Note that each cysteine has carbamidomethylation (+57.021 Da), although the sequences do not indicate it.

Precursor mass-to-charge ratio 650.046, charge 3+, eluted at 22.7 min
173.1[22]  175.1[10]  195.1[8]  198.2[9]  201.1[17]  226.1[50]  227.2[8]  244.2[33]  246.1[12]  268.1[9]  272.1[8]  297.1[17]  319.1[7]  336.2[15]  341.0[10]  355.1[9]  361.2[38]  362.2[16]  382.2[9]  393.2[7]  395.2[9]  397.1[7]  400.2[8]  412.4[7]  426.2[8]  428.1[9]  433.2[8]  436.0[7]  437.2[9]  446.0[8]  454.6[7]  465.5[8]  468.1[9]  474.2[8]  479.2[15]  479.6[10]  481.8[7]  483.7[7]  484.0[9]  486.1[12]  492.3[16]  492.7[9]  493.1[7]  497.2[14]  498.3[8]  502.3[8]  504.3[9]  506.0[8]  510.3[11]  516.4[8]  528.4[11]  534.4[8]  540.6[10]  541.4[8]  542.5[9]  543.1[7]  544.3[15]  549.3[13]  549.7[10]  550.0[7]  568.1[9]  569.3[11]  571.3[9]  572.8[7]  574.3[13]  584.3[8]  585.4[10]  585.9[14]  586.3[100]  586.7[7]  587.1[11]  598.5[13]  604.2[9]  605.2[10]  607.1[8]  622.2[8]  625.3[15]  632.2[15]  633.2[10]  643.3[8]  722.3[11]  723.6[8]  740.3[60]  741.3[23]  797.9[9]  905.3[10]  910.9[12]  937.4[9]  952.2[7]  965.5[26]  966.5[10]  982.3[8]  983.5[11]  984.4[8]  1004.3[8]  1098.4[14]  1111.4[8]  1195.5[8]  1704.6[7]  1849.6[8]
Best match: KPQATVKTEPKPVAQTPK
Reliability: 99%
Mods: none
Formula: C87H150N24O26
Intensity explained: 35%
Cleavages seen: 12 of 17
Source protein: Cell division protein DamX (damX, Q8X826)
Position in protein: 267-284
Protein's organism: Escherichia coli
Observed mass: 1947.116 Da
Order taken from the database: A4-V6, T8-E9, A14-Q15, P17-K18
Ion assignments: 244.2: y2+, 173.1: y3++, 544.3: y5+, 643.3: y6+, 740.3: y7+, 965.5: y9+, 1195.5: y11+, 598.5: y11++, 797.9: y15++, 910.9: y17++, 226.1: b2+, 625.3: b6+, 983.5: b9+, 492.3: b9++, 540.6: b10++, 361.2: b10+++, 605.2: b11++, 722.3: y7-H2O+, 336.2: b3-H2O+, 198.2: a2+, 397.1: a4+, 741.3: y7+ 13C, 966.5: y9+ 13C, 984.4: b9+ 13C

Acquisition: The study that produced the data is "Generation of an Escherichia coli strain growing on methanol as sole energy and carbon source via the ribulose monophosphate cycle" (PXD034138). This sample is of Escherichia coli origin. Recorded for this sample: material: cells. The peptides come from proteins digested with trypsin. Instrument of acquisition: Orbitrap Fusion Lumos. MS2 resolution: low (0.5 m/z tolerance).